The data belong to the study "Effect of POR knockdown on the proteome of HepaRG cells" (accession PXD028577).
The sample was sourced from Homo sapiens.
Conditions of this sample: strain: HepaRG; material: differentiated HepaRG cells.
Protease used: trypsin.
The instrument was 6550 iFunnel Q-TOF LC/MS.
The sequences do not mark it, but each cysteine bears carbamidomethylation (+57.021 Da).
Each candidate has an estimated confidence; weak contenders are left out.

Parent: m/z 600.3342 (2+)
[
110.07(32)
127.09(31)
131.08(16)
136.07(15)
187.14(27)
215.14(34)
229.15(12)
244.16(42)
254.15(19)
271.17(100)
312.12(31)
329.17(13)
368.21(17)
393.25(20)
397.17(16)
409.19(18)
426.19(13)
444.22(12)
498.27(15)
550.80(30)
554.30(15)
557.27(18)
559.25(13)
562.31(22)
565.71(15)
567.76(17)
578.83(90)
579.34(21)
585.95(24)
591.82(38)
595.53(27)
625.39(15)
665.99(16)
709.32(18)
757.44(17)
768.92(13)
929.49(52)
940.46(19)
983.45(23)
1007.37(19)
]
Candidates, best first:
* VK[Carbamyl]GDVDVSLPK - low
Peak assignments:
ion	m/z
y_2	244.16
y_7	757.44
y_9	929.49
y_10++	550.80
b_2	271.17
b_2-NH3	254.15
b_4-NH3	426.19
prec-NH3++	591.82